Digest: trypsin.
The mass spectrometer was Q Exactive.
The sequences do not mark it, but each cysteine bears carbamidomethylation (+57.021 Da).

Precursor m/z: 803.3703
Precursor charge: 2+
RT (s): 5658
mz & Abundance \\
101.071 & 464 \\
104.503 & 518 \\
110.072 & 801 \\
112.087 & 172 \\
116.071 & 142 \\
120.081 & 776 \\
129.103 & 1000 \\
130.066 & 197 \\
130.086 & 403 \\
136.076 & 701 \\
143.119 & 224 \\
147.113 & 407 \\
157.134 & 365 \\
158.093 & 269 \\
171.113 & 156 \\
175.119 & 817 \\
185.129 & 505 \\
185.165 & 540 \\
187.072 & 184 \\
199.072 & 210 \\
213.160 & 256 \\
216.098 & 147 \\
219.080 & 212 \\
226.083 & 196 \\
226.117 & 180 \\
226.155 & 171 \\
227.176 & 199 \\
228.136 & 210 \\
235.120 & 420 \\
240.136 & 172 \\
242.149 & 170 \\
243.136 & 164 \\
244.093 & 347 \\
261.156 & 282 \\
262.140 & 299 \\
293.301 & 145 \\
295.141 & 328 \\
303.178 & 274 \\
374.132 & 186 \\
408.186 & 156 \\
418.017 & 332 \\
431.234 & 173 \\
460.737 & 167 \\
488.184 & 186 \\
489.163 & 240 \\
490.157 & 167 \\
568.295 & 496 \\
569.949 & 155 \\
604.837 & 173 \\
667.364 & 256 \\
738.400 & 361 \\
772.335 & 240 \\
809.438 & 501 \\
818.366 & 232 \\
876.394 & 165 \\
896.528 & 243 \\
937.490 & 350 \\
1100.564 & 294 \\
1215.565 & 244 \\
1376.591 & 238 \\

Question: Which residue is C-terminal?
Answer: That is arginine (R).

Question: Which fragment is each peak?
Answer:
- 175.119: y_1
- 303.178: y_3
- 431.234: y_4
- 568.295: y_5
- 667.364: y_6
- 738.400: y_7
- 809.438: y_8
- 937.490: y_9
- 1100.564: y_10
- 244.093: b_2
- 158.093: y_1-NH3
- 460.737: y_9-NH3++
- 226.083: b_2-H2O
- 374.132: b_3-NH3
- 489.163: b_4-NH3
- 101.071: a_1
- 216.098: a_2
- 143.119: int AV-CO
- 171.113: int AV
- 242.149: int AAV
- 110.072: imm(H)
- 112.087: imm(R-NH3)
- 120.081: imm(F)
- 136.076: imm(Y)

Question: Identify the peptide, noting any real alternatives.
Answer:
1. QDFDYQAAVHQGAR (99%)

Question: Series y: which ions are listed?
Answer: y1, y3, y4, y5, y6, y7, y8, y9 and y10.